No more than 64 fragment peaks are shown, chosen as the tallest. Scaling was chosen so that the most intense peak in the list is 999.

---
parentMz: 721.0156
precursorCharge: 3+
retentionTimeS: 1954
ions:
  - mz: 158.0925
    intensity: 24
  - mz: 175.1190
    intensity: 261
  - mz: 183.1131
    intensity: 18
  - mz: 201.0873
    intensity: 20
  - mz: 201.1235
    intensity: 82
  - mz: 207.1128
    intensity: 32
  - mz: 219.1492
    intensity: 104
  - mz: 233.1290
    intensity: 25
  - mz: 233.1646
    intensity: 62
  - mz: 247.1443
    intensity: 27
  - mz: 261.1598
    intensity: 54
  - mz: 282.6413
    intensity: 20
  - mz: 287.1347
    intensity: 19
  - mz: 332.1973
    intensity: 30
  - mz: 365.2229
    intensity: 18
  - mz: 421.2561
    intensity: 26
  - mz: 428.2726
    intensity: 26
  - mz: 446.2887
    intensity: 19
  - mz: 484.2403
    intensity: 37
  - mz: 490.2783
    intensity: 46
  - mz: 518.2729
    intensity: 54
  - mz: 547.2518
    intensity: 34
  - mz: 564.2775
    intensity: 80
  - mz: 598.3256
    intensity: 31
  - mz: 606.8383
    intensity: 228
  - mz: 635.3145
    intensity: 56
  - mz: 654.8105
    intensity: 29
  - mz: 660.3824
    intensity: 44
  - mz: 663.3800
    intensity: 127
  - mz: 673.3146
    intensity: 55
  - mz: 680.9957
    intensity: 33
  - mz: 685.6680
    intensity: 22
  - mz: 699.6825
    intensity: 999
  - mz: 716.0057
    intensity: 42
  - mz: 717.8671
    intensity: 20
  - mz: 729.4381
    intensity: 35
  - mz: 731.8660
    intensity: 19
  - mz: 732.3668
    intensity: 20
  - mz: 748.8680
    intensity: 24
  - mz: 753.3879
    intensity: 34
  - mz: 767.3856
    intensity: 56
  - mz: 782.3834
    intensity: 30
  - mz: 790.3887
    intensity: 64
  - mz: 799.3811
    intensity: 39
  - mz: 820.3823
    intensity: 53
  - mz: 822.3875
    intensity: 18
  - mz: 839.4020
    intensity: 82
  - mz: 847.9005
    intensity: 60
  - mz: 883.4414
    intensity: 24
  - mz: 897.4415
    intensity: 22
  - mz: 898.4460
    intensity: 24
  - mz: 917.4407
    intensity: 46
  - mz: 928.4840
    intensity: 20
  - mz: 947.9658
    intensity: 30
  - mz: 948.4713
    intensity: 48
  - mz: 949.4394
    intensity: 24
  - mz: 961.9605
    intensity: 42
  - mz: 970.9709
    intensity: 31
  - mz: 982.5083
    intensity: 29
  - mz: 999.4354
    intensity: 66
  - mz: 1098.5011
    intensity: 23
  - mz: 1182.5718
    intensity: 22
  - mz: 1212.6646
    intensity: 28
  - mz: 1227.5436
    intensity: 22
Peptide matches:
#1 FVRDM[Oxidation]IREVC[Carbamidomethyl]GFAPYER: 99%
Molecular formula: C95H145N27O27S2; Mass error: +0.2 ppm; Bond coverage: 11 of 16; From protein: Large ribosomal subunit protein eL36 (RPL36, Q9Y3U8); Neutral mass: 2160.025 Da; Order not shown by the fragments: F1-V2, R3-D4, I6-R7, P14-E16
Labelled peaks: 158.0925 y1-NH3; 175.1190 y1; 219.1492 a2; 247.1443 b2; 282.6413 y4 2+; 287.1347 y2-NH3; 490.2783 a4; 518.2729 b4; 547.2518 y4-NH3; 564.2775 y4; 635.3145 y5; 699.6825 prec-CH4SO 3+; 748.8680 y12 2+; 782.3834 y6; 790.3887 y13-CH4SO 2+; 799.3811 b13 2+; 822.3875 y13 2+; 839.4020 y7; 949.4394 y15-NH3 2+; 999.4354 y8; 1098.5011 y9; 1227.5436 y10

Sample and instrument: Organism of origin: Homo sapiens. The study repurposes the cardiac glycoside Lanatoside C (Lac) as an inhibitor of the FOXP3/RUNX1 complex in regulatory T cells. Lac causes proteasomal degradation of RUNX1. To find the E3 ligase responsible, HEK293T cells expressing tagged RUNX1 were treated with MG132 and Lac, and RUNX1 immunoprecipitates (with IgG control) were analysed by IP-MS in three biological replicates. 293T-RUNX1-Clu-Myc cells pretreated with MG132 (5 µM, 1 h), then Lac for 6 h; anti-RUNX1 or IgG immunoprecipitation, SDS-PAGE with silver staining, gel strips cut into 2 mm slices, in-gel digestion; Orbitrap Fusion Lumos LC-MS/MS. Sample conditions: strain: HEK293T expressing RUNX1-Clu-Myc; genotype: overexpression of RUNX1-Clu-Myc; treatment: MG132 then Lanatoside C; dose: MG132 5 µM; time: MG132 1 h, then Lanatoside C 6 h. Cleaved with trypsin. These are HCD spectra acquired on Orbitrap Fusion Lumos.